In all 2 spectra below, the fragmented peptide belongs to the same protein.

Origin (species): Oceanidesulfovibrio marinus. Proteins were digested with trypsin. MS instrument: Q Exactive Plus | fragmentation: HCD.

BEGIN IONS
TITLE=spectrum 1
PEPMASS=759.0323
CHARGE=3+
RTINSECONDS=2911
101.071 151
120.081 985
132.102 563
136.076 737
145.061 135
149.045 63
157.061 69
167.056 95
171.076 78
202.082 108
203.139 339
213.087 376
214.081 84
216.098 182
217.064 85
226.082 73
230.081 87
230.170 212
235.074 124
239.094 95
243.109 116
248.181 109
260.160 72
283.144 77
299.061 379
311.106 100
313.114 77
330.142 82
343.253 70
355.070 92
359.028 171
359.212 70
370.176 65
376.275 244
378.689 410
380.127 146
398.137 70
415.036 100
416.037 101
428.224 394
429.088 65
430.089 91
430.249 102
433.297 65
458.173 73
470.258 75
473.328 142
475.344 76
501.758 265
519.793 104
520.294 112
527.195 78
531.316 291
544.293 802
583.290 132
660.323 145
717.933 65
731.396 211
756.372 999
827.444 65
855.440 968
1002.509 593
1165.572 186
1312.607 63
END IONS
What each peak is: 756.372: b5, 120.081: immonium F, 855.440: b6, 544.293: b3, 136.076: immonium Y, 1002.509: b7, 132.102: y1, 213.087: internal PD, 203.139: y2, 230.170: whole tag, 1165.572: b8, 216.098: internal SGA, 101.071: immonium Q, 380.127: internal YM[+15.9949]S-H2O, 145.061: internal SG, 235.074: internal M[+15.9949]S, 243.109: internal QN, 202.082: internal NS, 430.249: b2, 311.106: internal YM[+15.9949], 217.064: internal M[+15.9949]S-H2O, 330.142: internal QNS, 458.173: internal FYM[+15.9949], 260.160: y3, 359.212: b1, 398.137: internal YM[+15.9949]S, 827.444: a6, 1312.607: b9
Candidate: [+229.1629]-EANPDVFYM[+15.9949]SLQNSSSGAL
Certainty: secure, 99%

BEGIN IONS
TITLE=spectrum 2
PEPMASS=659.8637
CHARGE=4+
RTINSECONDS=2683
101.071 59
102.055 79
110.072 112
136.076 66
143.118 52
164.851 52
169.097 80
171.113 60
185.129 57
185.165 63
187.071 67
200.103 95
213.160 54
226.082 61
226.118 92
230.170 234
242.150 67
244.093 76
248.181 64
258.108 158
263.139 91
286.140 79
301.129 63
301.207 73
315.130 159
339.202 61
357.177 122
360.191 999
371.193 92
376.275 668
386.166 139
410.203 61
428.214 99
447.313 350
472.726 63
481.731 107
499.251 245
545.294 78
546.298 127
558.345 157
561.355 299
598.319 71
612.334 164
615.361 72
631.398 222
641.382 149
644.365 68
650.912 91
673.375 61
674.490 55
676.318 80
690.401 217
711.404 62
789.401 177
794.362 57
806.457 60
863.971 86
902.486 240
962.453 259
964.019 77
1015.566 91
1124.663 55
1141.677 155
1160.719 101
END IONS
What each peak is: 376.275: y1, 447.313: y2, 561.355: y3, 499.251: b6, 230.170: whole tag, 690.401: y4, 612.334: b7, 315.130: internal AQD, 258.108: internal DAA, 1141.677: y8, 386.166: internal AQDA, 357.177: b4, 110.072: immonium H, 428.214: b5, 371.193: internal IDAA, 863.971: y13²⁺, 286.140: internal GID, 102.055: immonium E, 242.150: b3, 136.076: immonium Y, 711.404: b8, 339.202: internal PQL, 673.375: y4-NH3, 410.203: b5-H2O, 806.457: y12²⁺, 101.071: a2
Candidate: AGIDAAIVAQDAVYHPQLIENAK[+229.1629]
Certainty: secure, 99%

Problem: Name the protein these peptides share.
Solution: Branched-chain amino acid ABC transporter substrate-binding protein (DQK91_04950, A0A6P1ZNW6).

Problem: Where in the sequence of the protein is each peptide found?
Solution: EANPDVFYMSLQNSSSGAL (217-235), AGIDAAIVAQDAVYHPQLIENAK (243-265).

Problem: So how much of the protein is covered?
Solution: 42 of its 377 residues (11%).